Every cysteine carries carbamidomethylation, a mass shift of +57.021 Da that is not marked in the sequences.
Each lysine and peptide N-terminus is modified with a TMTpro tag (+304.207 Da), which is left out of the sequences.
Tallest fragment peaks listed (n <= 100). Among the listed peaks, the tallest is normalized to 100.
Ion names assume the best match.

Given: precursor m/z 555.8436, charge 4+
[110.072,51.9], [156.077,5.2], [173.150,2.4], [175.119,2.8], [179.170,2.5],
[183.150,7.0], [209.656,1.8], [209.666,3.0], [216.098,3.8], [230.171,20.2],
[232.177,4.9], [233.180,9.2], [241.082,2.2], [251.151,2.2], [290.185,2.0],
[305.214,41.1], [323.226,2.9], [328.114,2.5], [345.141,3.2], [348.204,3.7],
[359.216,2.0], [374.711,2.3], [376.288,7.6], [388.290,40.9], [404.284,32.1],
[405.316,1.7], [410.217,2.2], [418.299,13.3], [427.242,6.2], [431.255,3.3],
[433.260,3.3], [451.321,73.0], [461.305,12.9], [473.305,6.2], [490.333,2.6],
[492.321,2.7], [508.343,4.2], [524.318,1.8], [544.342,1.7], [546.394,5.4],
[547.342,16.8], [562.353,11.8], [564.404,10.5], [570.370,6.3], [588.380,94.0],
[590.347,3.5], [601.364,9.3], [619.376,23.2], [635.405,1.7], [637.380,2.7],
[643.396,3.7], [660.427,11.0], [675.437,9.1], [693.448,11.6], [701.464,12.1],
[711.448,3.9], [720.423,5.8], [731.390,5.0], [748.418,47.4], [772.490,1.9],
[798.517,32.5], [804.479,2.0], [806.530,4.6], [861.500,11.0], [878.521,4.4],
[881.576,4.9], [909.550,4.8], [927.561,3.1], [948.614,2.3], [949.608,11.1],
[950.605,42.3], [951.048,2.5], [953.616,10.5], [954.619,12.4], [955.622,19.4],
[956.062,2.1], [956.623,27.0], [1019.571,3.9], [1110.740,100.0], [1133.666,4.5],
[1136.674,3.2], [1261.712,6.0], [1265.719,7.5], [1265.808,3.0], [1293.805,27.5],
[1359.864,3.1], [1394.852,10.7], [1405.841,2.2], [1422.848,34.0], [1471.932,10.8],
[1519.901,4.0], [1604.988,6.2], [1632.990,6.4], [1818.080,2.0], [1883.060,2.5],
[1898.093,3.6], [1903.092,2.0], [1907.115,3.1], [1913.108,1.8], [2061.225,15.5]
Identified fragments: 588.380 = y(2), 451.321 = y(1), 110.072 = Imm-H, 748.418 = b(4), 305.214 = whole tag, 1422.848 = b(7), 798.517 = y(4), 404.284 = b(1), 1293.805 = b(6), 619.376 = b(3), 701.464 = y(3), 562.353 = KE internal, 861.500 = b(5), 1394.852 = a(7), 601.364 = b(3)-H2O, 675.437 = ELK internal, 376.288 = a(1), 1632.990 = b(9), 570.370 = y(2)-H2O, 1604.988 = a(9), 473.305 = b(2)-H2O, 720.423 = a(4), 546.394 = LK internal, 731.390 = b(4)-NH3, 909.550 = y(5)-H2O, 1519.901 = b(8), 216.098 = SQ internal, 348.204 = PLH internal, 345.141 = SQE internal, 1359.864 = y(6), 927.561 = y(5), 1265.808 = a(6), 251.151 = LH internal, 804.479 = ELKE internal, 772.490 = LKEP internal, 544.342 = KE-H2O internal
Best match: VSQELKEPLHK
ID confidence: 0.99
Other contenders: nothing close
PTMs: only the fixed ones
Share of listed intensity explained: 53%
Bonds covered: 9 of 10
Protein's organism: Homo sapiens

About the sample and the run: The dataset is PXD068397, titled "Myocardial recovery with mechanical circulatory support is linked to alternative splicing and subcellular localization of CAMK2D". The sample derives from Homo sapiens. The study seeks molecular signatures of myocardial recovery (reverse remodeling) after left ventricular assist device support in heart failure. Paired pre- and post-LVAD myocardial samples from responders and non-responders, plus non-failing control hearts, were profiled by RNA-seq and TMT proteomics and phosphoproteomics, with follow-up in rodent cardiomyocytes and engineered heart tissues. enzyme=trypsin. Measurements were performed with Q Exactive HF-X as the instrument. These are deconvoluted peaks, so an ion of higher charge, the precursor included, can appear at its 1+ m/z.